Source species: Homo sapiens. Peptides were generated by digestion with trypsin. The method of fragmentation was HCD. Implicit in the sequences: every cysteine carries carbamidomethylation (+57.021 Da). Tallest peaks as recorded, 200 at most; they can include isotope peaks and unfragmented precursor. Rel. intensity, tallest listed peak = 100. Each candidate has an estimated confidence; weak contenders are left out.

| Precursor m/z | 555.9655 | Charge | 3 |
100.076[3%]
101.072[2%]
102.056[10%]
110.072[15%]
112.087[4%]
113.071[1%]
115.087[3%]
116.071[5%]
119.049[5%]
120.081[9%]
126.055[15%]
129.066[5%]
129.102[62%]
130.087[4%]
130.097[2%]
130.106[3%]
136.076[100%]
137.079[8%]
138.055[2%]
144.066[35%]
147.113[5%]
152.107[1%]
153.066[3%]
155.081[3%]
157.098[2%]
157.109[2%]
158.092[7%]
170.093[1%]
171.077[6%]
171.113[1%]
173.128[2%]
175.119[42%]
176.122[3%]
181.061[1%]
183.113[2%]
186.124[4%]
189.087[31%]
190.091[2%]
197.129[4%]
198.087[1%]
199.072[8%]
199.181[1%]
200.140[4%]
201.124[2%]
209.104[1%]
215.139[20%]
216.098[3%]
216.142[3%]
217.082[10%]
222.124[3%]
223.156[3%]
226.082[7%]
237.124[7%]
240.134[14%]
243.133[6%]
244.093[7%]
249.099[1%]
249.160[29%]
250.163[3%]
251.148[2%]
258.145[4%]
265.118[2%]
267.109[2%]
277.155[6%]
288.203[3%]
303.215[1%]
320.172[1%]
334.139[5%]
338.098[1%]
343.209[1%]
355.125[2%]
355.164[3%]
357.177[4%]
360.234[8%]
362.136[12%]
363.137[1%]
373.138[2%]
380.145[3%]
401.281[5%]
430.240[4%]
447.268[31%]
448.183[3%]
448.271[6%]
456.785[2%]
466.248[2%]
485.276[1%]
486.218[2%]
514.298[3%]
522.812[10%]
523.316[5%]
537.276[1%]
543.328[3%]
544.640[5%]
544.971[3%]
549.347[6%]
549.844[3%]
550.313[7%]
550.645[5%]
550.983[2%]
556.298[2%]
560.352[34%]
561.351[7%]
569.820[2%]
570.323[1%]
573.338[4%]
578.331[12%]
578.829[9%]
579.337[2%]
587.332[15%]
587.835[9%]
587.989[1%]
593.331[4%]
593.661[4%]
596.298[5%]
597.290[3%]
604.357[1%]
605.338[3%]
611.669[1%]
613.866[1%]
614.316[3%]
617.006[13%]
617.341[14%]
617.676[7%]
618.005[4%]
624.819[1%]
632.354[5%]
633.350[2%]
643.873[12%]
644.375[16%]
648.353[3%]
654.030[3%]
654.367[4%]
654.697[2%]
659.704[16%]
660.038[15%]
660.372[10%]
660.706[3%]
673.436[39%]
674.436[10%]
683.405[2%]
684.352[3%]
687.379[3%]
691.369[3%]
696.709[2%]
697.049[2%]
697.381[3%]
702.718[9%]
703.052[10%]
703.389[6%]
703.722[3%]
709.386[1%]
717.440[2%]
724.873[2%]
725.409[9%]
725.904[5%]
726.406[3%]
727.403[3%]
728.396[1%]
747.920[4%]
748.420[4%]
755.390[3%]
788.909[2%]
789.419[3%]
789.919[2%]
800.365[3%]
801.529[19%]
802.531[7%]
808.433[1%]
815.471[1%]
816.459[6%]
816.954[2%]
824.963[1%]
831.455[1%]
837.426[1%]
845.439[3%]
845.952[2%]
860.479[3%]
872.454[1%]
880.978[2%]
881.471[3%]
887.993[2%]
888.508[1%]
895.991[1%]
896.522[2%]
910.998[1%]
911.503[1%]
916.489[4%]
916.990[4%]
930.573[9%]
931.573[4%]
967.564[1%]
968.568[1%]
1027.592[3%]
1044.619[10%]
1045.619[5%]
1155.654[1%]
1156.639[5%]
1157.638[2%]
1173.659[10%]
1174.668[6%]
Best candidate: DTYIENEKLISGKR (confidence 99%)
PTMs: none; Error: +0.8 ppm; Matched intensity: 57%; Bonds covered: 12 of 13; Protein match: Dolichyl-diphosphooligosaccharide--protein glycosyltransferase subunit 1 (RPN1, P04843); Residues: 580-593; Protein's organism: Homo sapiens; Neutral mass: 1664.875 Da
Annotated peaks: Y immonium = 136.076 | y1 = 175.119 | y6 = 673.436 | y5 = 560.352 | y4 = 447.268 | a2 = 189.087 | internal YI-CO = 249.160 | internal IE-CO = 215.139 | y7 = 801.529 | y11²⁺ M+1 = 644.375 | y10²⁺ = 587.332 | internal EK-H2O = 240.134 | y10-H2O²⁺ = 578.331 | y11²⁺ = 643.873 | b3-H2O = 362.136 | y6 M+1 = 674.436 | E immonium = 102.056 | y9 = 1044.619 | y10 = 1173.659 | y9²⁺ = 522.812 | b2 = 217.082 | y10-H2O²⁺ M+1 = 578.829 | y12²⁺ = 725.409 | y10²⁺ M+1 = 587.835 | y8 = 930.573 | b2-H2O = 199.072 | Y immonium M+1 = 137.079 | y3 = 360.234 | internal EN = 244.093 | internal EN-H2O = 226.082 | y1-NH3 = 158.092 | y7 M+1 = 802.531 | internal TY-CO = 237.124 | y5 M+1 = 561.351 | y10 M+1 = 1174.668 | internal IE = 243.133 | y4 M+1 = 448.271 | internal YI = 277.155 | y9 M+1 = 1045.619 | y12²⁺ M+1 = 725.904 | y9²⁺ M+1 = 523.316 | y10-NH3 = 1156.639 | internal IEN = 357.177 | internal EK = 258.145 | y8 M+1 = 931.573 | R-NH3 immonium = 112.087 | y4-NH3 = 430.240 | internal GK = 186.124 | y9-NH3²⁺ = 514.298 | internal YI-CO M+1 = 250.163 | internal EN-CO = 216.098 | y5-NH3 = 543.328 | y1 M+1 = 176.122 | y12²⁺ M+2 = 726.406 | b3 = 380.145 | internal IE-CO M+1 = 216.142 | y9-NH3 = 1027.592 | y8-H2O²⁺ = 456.785 | a2 M+1 = 190.091 | internal IS-CO = 173.128 | y1-H2O = 157.109 | internal IS-H2O = 183.113 | y10-NH3 M+1 = 1157.638 | internal IS = 201.124 | internal TY = 265.118 | internal ENE-H2O = 355.125 | internal ENE = 373.138 | internal IENE = 486.218 | b3-H2O M+1 = 363.137 | y10-H2O = 1155.654 | y2 = 303.215 | y3-NH3 = 343.209 | internal NEKL = 485.276
Apparently also in the isolation window: YRVVNLYEDDHKNPTVTR [z=4] - b2 = 320.172 | y5 = 573.338 | b5 = 632.354 | y6 = 687.379 | y7 = 815.471